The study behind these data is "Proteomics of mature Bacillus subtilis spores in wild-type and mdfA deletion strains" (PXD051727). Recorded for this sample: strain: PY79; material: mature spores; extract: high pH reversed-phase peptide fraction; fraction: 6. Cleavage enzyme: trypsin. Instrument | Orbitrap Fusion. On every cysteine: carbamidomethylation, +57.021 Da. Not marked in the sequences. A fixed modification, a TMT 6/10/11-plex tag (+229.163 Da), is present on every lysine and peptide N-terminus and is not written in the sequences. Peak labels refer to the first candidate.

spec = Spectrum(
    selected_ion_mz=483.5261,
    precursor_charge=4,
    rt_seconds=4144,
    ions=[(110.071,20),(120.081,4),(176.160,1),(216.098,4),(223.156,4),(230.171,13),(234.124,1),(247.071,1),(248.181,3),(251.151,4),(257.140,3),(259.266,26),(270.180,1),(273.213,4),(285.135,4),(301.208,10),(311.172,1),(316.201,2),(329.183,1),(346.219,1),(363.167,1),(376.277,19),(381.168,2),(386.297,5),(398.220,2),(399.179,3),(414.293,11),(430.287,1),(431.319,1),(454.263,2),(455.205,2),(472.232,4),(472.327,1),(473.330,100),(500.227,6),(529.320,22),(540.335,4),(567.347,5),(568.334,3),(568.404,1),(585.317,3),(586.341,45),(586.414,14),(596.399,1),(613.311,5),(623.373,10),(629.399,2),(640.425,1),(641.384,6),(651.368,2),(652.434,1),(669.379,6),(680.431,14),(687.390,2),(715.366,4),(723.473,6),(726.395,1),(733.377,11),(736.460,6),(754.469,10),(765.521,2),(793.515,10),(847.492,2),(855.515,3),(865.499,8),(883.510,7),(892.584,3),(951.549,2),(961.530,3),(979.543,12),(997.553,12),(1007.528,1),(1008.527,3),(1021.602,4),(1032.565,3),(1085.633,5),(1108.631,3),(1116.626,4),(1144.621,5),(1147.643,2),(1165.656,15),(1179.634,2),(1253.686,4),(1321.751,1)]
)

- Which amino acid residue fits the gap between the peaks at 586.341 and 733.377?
  The residue mass of methionine (M) with oxidation is 147.035, which matches the gap of 147.036.

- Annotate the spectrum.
  * 376.277 = y1 +K
* 473.330 = y2 +P
* 586.414 = y3 +L
* 723.473 = y4 +H
* 1085.633 = y7 +TNF
* 301.208 = b1 +A
* 414.293 = b2 +I
* 529.320 = b3 +D
* 586.341 = b4 +G
* 733.377 = b5 +M(ox)
* 568.404 = y3-18
* 568.334 = b4-18
* 669.379 = b5-64
* 715.366 = b5-18
* 883.510 = b7-64
* 997.553 = b8-64
* 1144.621 = b9-64
* 273.213 = a1
* 386.297 = a2
* 216.098 = int TN
* 223.156 = int HL-28
* 251.151 = int HL
* 257.140 = int FH-28
* 285.135 = int FH
* 311.172 = int ITN-18
* 329.183 = int ITN
* 363.167 = int TNF
* 398.220 = int FHL
* 399.179 = int NFH
* 500.227 = int TNFH
* 110.071 = imm(H)
* 120.081 = imm(F)
* 230.171 = intact tag

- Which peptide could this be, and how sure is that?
  AIDGM(ox)ITNFHLPK
Est. probability: 0.99

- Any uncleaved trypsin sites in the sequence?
  No site was missed.

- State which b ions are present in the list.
  b1, b2, b3, b4 and b5.